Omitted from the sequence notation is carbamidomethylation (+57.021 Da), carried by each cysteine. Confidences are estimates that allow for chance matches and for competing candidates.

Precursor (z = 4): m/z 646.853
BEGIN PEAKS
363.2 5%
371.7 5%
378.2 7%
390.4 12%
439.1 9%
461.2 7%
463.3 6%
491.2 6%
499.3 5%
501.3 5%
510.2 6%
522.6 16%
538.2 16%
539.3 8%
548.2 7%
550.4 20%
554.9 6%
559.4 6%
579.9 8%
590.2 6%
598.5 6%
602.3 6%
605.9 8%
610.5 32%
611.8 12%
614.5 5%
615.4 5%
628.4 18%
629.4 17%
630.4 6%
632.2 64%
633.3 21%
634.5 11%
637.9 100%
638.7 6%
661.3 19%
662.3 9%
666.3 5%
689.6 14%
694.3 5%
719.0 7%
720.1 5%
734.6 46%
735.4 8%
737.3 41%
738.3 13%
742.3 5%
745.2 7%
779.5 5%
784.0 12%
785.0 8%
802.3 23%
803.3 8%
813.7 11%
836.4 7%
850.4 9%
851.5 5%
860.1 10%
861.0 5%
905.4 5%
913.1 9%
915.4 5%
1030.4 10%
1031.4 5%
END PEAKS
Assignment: KHLAPYLPTHPVIPPYGTTGPEAK
Assignment confidence: good, 90%
Not ruled out: none in contention
Modifications: none
Calculated monoisotopic mass: 2583.3849 Da
Backbone bonds with an ion: 5 of 23
Residues the ladder does not order: K1-H10, P11-I13, P14-Y16, G17-T18, G20-K24
Assignments: 501.3 [y5]; 579.9 [b10++]; 602.3 [y6]; 628.4 [b11++ or b17+++]; 734.6 [b13++]; 813.7 [b23+++ or y23-H2O+++]; 913.1 [b16++]

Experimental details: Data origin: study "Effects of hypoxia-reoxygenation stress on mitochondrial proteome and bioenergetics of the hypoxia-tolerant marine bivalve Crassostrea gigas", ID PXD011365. The analysed material came from Magallana gigas. Sample conditions: material: gill mitochondria; extract: phosphoprotein-enriched mitochondrial proteins. Peptides were generated by digestion with trypsin. Fragments were measured at unit resolution, so match them within 0.5 m/z.